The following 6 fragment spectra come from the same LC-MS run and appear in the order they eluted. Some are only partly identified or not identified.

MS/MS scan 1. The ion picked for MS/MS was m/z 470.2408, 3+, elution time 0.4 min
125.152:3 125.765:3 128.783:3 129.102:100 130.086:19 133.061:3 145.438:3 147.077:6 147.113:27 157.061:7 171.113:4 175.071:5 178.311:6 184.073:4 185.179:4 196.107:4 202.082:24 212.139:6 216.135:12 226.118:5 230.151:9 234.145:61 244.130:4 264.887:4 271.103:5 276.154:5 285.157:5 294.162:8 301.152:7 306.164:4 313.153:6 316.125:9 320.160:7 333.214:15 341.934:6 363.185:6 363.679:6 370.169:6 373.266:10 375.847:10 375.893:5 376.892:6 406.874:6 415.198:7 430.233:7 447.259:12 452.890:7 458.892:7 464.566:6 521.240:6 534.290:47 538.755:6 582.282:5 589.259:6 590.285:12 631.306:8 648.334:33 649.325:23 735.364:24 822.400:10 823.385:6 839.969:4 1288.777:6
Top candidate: TKKN(+0.98)NSSNSNVSK [tentative]; alternatively TKKNN(+0.98)SSNSNVSK [tentative]
Peak identities, taking the likeliest candidate: 129.10 y(1)-H2O, 234.15 y(2), 534.29 y(5), 648.33 y(6), 147.11 y(1), 735.36 y(7), 202.08 int. NS, 130.09 y(1)-NH3, 333.21 y(3), 590.29 y(11)²⁺, 447.26 y(4), 216.14 y(2)-H2O, 822.40 y(8), 230.15 b(2), 316.13 int. NSN, 294.16 b(5)²⁺, 631.31 y(6)-NH3, 415.20 int. NSNV, 430.23 y(4)-NH3, 301.15 int. SNV, 157.06 int. SS-H2O, 147.08 int. SS-CO, 464.57 p-NH3³⁺, 212.14 b(2)-H2O, 538.76 b(10)²⁺, 285.16 b(5)-H2O²⁺, 175.07 int. SS, 184.07 int. NS-H2O, 244.13 int. KN(+0.98), 171.11 b(3)-NH3²⁺

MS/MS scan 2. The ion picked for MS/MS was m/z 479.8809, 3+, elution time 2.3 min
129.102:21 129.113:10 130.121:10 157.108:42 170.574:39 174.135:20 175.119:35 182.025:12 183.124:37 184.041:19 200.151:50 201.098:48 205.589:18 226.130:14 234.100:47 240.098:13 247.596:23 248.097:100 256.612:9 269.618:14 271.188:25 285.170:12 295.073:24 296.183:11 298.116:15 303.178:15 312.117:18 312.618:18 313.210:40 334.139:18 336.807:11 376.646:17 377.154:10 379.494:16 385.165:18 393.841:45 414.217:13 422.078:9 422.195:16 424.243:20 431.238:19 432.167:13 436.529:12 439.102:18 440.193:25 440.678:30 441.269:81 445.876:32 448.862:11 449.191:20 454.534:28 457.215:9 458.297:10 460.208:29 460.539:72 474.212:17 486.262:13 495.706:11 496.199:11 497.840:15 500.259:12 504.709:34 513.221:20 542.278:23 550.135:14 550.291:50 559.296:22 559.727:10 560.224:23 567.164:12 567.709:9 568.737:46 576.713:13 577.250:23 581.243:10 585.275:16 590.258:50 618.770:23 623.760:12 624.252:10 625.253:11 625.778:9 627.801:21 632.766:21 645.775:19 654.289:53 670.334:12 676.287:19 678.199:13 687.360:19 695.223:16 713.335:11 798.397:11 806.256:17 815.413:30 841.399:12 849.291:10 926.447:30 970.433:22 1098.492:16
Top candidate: RRQEQQQQQR + an iron(III) ion in place of three protons (+52.911 Da) (site open) [fairly confident]
Peak identities: 441.27 b(3), 157.11 b(2)²⁺, 313.21 b(2), 175.12 y(1), 815.41 y(6), 559.30 y(4), 424.24 b(3)-NH3, 687.36 y(5), 431.24 y(3), 312.12 b(4)²⁺, 474.21 p-NH3³⁺, 303.18 y(2), 414.22 y(3)-NH3, 285.17 y(2)-H2O, 670.33 y(5)-NH3, 798.40 y(6)-NH3, 296.18 b(2)-NH3, 129.11 a(1), 559.73 b(8)-NH3²⁺

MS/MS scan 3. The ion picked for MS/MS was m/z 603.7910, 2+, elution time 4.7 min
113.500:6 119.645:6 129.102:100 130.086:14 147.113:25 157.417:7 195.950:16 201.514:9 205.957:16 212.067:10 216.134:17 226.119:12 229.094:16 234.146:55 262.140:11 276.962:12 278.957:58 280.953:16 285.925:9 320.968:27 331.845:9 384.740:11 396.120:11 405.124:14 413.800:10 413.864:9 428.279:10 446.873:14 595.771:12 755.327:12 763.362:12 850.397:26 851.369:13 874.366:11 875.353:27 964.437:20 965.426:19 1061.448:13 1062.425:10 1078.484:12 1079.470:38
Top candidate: KNNSS(+27.99)NSNVSK [tentative]; alternatively KNNSSNS(+27.99)NVSK [tentative]
Peak identities, taking the likeliest candidate: 129.10 y(1)-H2O, 234.15 y(2), 850.40 y(8), 147.11 y(1), 964.44 y(9), 216.13 y(2)-H2O, 130.09 y(1)-NH3, 1061.45 y(10)-NH3, 1078.48 y(10), 226.12 b(2)-NH3, 763.36 y(7), 874.37 b(8)

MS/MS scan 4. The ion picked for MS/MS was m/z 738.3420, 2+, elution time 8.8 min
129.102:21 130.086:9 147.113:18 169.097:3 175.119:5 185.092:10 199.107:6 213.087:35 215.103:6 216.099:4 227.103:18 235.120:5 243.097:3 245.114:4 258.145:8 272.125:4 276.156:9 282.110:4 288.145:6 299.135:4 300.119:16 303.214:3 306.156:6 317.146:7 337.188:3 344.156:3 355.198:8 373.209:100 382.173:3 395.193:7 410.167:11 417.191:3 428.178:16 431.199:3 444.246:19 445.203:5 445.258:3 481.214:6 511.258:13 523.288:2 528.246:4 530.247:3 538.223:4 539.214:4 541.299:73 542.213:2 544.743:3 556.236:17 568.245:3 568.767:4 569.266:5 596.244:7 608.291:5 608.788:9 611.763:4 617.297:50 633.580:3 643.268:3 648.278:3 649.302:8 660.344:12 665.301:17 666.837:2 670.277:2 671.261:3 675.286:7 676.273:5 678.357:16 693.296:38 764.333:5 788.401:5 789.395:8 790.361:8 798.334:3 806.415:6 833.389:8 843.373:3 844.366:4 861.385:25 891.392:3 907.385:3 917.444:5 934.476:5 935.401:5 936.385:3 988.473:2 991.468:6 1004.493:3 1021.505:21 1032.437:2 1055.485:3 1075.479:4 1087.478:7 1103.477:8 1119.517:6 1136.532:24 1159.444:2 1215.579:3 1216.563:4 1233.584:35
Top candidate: (+27.99)-DVPDSQQHPAPEK [fairly confident]
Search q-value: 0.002
Peak identities: 373.21 y(3), 541.30 y(5), 617.30 y(11)²⁺, 693.30 int. PDSQQH, 1233.58 y(11), 213.09 int. PD, 1136.53 y(10), 129.10 y(1)-H2O, 1021.51 y(9), 444.25 y(4), 227.10 int. PE, 147.11 y(1), 556.24 int. PDSQQ, 678.36 y(6), 428.18 int. PDSQ, 300.12 int. PDS, 511.26 y(9)²⁺, 660.34 y(6)-H2O, 185.09 int. PD-CO, 608.79 y(11)-NH3²⁺, 276.16 y(2), 130.09 y(1)-NH3, 1103.48 b(10), 355.20 y(3)-H2O, 789.40 y(7)-NH3, 258.15 y(2)-H2O, 395.19 int. PAPE, 199.11 int. PE-CO, 806.42 y(7), 1119.52 y(10)-NH3, 306.16 int. HPA, 481.21 int. SQQH, 215.10 a(2), 569.27 y(10)²⁺ iso1, 788.40 y(7)-H2O, 917.44 y(8)-NH3, 934.48 y(8), 608.29 y(11)-H2O²⁺, 235.12 int. HP, 568.77 y(10)²⁺, 216.10 int. SQ, 1216.56 y(11)-NH3, 1075.48 a(10), 282.11 int. PDS-H2O, 243.10 b(2), 1215.58 y(11)-H2O, 344.16 int. SQQ, 169.10 int. PA, 798.33 b(7), 666.84 y(12)²⁺, 1032.44 b(9), 542.21 b(5), 523.29 y(5)-H2O

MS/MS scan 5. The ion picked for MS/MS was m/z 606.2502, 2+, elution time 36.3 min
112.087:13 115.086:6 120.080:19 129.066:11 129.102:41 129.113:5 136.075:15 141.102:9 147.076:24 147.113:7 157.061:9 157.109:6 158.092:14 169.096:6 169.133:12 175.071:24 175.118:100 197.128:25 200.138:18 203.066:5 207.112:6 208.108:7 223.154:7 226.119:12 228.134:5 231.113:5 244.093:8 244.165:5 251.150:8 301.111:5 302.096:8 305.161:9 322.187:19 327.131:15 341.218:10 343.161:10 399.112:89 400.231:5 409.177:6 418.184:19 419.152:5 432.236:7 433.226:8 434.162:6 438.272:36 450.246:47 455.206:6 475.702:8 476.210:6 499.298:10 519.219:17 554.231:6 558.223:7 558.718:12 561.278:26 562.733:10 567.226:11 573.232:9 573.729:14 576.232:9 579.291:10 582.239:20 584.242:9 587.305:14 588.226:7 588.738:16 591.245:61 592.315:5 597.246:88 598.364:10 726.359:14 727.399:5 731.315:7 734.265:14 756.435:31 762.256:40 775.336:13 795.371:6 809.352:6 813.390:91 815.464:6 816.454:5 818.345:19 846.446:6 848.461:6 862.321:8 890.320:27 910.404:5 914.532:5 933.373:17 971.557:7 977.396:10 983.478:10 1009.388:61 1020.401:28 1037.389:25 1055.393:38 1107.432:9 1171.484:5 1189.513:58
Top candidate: SSSDSFEQFR and a sodium ion in place of a proton (+21.982 Da), position not fixed by the fragments [fairly confident]
Peak identities: 175.12 y(1), 813.39 y(6), 399.11 b(4), 597.25 p-H2O²⁺, 1009.39 a(9), 450.25 y(3), 762.26 b(7), 1020.40 y(8)-NH3, 890.32 b(8), 561.28 y(4)-H2O, 1037.39 b(9), 175.07 b(2), 147.08 a(2), 120.08 imm F, 322.19 y(2), 933.37 y(7)-NH3, 519.22 y(8)²⁺, 158.09 y(1)-NH3, 734.27 a(7), 726.36 y(5), 112.09 imm R-NH3, 579.29 y(4), 562.73 y(9)²⁺, 1107.43 y(9)-NH3, 305.16 y(2)-NH3, 157.06 b(2)-H2O, 862.32 a(8), 244.09 b(3)-H2O, 433.23 y(3)-NH3, 475.70 y(7)²⁺, 432.24 y(3)-H2O, 795.37 y(6)-H2O, 157.11 y(1)-H2O, 129.11 imm R

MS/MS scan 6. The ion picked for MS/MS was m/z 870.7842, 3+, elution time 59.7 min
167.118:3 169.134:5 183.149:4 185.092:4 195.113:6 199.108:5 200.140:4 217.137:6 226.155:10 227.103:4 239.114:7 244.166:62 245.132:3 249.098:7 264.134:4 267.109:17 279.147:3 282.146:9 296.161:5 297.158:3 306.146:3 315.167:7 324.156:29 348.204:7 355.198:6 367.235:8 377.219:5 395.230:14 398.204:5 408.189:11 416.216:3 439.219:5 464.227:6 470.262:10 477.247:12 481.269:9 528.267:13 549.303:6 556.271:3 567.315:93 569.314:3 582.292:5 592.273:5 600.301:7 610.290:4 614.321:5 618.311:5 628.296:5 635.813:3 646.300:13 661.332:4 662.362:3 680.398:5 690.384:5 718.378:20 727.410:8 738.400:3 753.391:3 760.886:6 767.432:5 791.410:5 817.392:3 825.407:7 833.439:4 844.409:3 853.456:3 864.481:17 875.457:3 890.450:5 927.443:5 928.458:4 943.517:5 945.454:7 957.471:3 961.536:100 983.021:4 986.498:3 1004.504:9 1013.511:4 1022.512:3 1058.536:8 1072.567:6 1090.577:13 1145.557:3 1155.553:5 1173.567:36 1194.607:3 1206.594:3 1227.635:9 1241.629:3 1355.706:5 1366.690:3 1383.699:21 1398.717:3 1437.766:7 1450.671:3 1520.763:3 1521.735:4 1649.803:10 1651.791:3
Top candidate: KADTTT(+27.99)PTTIDPIHEPPSLPPEPK [tentative]; alternatively KADTT(+27.99)TPTTIDPIHEPPSLPPEPK [tentative]
Peak identities, taking the likeliest candidate: 961.54 y(9), 567.32 y(5), 244.17 y(2), 1173.57 b(11), 324.16 int. EPP, 1383.70 b(13), 267.11 int. HE, 864.48 y(8), 395.23 int. PPSL, 528.27 int. PTTID, 1090.58 y(10), 646.30 b(6), 477.25 int. PIHE, 226.16 y(2)-H2O, 470.26 y(4), 1649.80 b(15), 282.15 int. PPS, 1227.64 y(11), 481.27 y(9)²⁺, 1058.54 b(10), 945.45 b(9), 239.11 int. HE-CO, 825.41 b(15)²⁺, 348.20 int. PIH, 249.10 int. HE-H2O, 315.17 b(3), 1437.77 y(13), 195.11 int. PP, 355.20 y(3)-H2O, 464.23 b(9)-H2O²⁺, 549.30 y(5)-H2O, 1072.57 y(10)-H2O, 760.89 b(14)²⁺, 927.44 b(9)-H2O, 398.20 b(4)-H2O, 767.43 y(7), 680.40 y(6), 943.52 y(9)-H2O, 1355.71 a(13), 618.31 a(6), 1155.55 b(11)-H2O, 199.11 int. PT, 628.30 b(6)-H2O, 614.32 y(11)²⁺, 185.09 int. PS, 200.14 b(2), 983.02 y(18)²⁺, 227.10 int. T(+27.99)P, 264.13 int. PPS-H2O, 833.44 y(15)²⁺, 1013.51 b(19)-H2O²⁺, 875.46 y(16)-NH3²⁺, 167.12 int. PP-CO, 297.16 b(3)-H2O, 844.41 b(8), 1241.63 y(23)²⁺, 1022.51 b(19)²⁺, 1520.76 b(14), 1366.69 b(13)-NH3, 306.15 int. EPP-H2O, 635.81 b(12)²⁺, 957.47 b(18)-NH3²⁺, 416.22 b(4)

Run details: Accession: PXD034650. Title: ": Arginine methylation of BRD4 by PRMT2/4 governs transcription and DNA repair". Taxonomy: Homo sapiens. enzyme=trypsin. Fragmentation by HCD; spectra measured on Orbitrap Fusion Lumos.